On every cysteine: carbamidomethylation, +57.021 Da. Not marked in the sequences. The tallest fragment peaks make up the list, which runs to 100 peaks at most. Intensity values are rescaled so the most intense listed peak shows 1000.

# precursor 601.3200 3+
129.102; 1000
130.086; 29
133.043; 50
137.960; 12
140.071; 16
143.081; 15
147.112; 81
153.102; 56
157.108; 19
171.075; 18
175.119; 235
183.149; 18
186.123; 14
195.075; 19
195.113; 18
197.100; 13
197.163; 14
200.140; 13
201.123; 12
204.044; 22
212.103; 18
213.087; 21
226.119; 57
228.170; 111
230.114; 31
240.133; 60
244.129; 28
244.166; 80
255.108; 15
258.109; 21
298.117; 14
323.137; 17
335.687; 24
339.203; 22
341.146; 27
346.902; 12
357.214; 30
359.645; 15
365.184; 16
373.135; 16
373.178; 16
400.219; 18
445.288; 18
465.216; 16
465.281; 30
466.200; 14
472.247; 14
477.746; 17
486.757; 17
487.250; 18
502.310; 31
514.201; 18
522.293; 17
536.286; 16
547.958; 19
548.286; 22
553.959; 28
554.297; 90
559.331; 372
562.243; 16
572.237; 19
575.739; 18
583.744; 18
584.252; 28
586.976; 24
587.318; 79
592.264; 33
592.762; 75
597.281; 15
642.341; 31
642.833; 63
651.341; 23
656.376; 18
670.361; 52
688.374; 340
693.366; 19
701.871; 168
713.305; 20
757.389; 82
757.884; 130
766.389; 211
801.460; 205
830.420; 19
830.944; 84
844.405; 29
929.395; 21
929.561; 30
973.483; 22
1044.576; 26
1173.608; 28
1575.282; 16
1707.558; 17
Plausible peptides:
#1 [Carbamyl]-VKETQEDKLEGGAAKR	99%
PTMs: carbamylation on the N-terminus
Molecular formula: C74H128N24O28
Calculated monoisotopic mass: 1800.9330 Da
Precursor mass error: +2.9 ppm
Matched intensity: 48%
Bonds covered: 13 of 15
Protein match: Band 4.1-like protein 2 (EPB41L2, O43491)
Position in protein: 177-192
Organism: Homo sapiens
Observed mass: 1800.938 Da
Stretches of unproven order: A13-K15
What each peak is:
y6	559.331
y7	688.374
y1	175.119
y14^2+	766.389
y8	801.460
y13^2+	701.871
y14-NH3^2+	757.884
y14-H2O^2+	757.389
y11^2+	587.318
y12-NH3^2+	642.833
y7-H2O	670.361
y12-H2O^2+	642.341
y5	502.310
internal-TQ	230.114
y9	929.561
internal-DKL	357.214
y9^2+	465.281
internal-DK	244.129
y11	1173.608
y15^3+	553.959
y10	1044.576
y7-H2O^2+	335.687
y12^2+	651.341
internal-QE	258.109
y1-H2O	157.108
y13-NH3^2+	693.366
internal-TQ-H2O	212.103
internal-KETQ	487.250
y4	445.288
b3	400.219
internal-QED	373.135
b1	143.081
internal-AK	200.140

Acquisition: The sample derives from Homo sapiens. The sample: material: lung tissue; clinical group: adjacent non-tumor lung; method: label-free LC-MS/MS, Q Exactive, basic reversed-phase fractionation; fraction: bRPLC fraction 09. The protease here was trypsin. Which fragmentation method? HCD.